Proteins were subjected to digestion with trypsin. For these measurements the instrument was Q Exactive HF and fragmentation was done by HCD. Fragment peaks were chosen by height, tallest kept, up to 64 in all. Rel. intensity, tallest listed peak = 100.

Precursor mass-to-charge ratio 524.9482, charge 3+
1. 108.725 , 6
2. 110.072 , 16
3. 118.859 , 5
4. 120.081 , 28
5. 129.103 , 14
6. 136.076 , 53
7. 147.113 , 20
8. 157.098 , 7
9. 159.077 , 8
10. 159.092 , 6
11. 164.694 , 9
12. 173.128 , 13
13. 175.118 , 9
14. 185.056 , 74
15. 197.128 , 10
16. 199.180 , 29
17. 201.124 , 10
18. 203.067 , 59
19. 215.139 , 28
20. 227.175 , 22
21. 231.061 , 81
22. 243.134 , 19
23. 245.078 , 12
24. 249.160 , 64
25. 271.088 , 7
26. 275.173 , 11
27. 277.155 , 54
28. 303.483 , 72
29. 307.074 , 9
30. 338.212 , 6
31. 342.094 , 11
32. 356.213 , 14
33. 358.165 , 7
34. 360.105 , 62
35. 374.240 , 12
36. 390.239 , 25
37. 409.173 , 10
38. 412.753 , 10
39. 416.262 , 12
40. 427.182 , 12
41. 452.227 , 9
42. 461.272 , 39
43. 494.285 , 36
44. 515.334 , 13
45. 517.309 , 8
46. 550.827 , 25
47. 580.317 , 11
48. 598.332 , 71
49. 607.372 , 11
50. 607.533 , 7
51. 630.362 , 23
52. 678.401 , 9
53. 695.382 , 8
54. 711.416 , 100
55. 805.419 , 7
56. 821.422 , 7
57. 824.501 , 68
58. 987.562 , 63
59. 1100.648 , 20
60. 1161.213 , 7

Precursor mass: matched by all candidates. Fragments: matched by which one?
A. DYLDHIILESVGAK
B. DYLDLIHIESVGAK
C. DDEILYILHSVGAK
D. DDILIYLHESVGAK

Option C: DDEILYILHSVGAK. b and y ions matched: 4 for A, 4 for B, 16 for C and 5 for D.

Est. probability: 99%
Ions assigned: 110.072 imm. H, 129.103 y1-H2O, 136.076 imm. Y, 147.113 y1, 157.098 int(VG), 199.180 int(IL-CO), 201.124 y2-NH3, 203.067 a2, 215.139 int(EI-CO), 227.175 int(IL), 231.061 b2, 243.134 int(EI), 245.078 int(DE), 249.160 int(LY-CO), 275.173 y3, 277.155 int(LY), 342.094 b3-H2O, 356.213 y7++, 360.105 b3, 374.240 y4, 390.239 int(ILY), 412.753 y8++, 461.272 y5, 494.285 y9++, 550.827 y10++, 580.317 y6-H2O, 598.332 y6, 607.372 y11++, 711.416 y7, 824.501 y8, 987.562 y9, 1100.648 y10